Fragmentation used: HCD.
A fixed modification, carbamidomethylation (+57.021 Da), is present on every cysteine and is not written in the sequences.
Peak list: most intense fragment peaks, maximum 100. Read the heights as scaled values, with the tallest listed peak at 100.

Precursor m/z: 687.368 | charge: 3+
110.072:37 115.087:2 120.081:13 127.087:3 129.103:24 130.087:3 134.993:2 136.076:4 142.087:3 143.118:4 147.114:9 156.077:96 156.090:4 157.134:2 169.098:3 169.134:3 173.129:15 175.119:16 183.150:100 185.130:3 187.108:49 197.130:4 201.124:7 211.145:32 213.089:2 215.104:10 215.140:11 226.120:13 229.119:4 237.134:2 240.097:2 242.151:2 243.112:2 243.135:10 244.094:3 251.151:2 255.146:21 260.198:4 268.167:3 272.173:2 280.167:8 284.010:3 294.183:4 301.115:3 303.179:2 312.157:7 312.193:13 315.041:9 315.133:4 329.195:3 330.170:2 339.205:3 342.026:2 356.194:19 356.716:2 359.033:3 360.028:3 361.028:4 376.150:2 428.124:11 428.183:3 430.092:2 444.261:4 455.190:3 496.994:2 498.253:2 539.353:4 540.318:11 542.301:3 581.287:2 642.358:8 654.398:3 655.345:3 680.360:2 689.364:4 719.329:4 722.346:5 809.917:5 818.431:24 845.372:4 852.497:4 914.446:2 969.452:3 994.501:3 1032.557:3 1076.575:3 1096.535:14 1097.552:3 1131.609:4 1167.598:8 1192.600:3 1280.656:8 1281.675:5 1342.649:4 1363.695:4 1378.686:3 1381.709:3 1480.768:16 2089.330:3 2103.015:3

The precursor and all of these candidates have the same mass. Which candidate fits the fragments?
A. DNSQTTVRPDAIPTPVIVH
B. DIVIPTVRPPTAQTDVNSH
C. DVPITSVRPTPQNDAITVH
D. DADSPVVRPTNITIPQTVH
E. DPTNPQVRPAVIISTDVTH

DVPITSVRPTPQNDAITVH, listed as C.

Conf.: 0.99
Assigned peaks: imm(H) (110.07) | y(1) (156.08) | a(2) (187.11) | b(2) (215.10) | y(2)-H2O (237.13) | y(2) (255.15) | internal-PIT-H2O (294.18) | internal-NDA (301.12) | b(3) (312.16) | internal-PIT (312.19) | y(3) (356.19) | internal-TSVR (444.26) | internal-PQND (455.19) | y(5) (540.32) | internal-PITSVR (654.40) | y(6) (655.35) | y(15)-NH3^2+ (809.92) | y(15)^2+ (818.43) | y(9) (994.50) | y(11) (1192.60)